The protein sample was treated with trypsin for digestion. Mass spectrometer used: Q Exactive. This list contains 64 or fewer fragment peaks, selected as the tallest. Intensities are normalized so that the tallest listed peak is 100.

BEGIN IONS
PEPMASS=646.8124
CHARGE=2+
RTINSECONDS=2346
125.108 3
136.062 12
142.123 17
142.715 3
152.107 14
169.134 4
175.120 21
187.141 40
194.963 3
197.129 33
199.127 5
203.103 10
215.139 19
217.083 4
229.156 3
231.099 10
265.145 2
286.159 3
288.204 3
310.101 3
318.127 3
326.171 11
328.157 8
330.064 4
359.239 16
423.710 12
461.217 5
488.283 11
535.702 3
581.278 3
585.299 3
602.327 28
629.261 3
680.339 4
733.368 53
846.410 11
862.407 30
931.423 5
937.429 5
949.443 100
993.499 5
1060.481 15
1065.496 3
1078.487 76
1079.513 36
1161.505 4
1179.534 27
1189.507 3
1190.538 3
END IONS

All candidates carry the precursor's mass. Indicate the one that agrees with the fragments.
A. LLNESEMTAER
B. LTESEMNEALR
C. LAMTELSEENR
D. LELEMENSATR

Pick B, LTESEMNEALR. Matches among the b and y ions: 2 for A, 11 for B, 2 for C and 2 for D.

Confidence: confident, 99%
Interpreted peaks: 175.120 -> y1+; 197.129 -> b2-H2O+; 203.103 -> internal-TE-CO; 215.139 -> b2+; 217.083 -> internal-ES; 231.099 -> internal-TE; 288.204 -> y2+; 326.171 -> b3-H2O+; 359.239 -> y3+; 488.283 -> y4+; 585.299 -> y5-NH3+; 602.327 -> y5+; 733.368 -> y6+; 862.407 -> y7+; 931.423 -> y8-H2O+; 949.443 -> y8+; 1060.481 -> y9-H2O+; 1078.487 -> y9+; 1179.534 -> y10+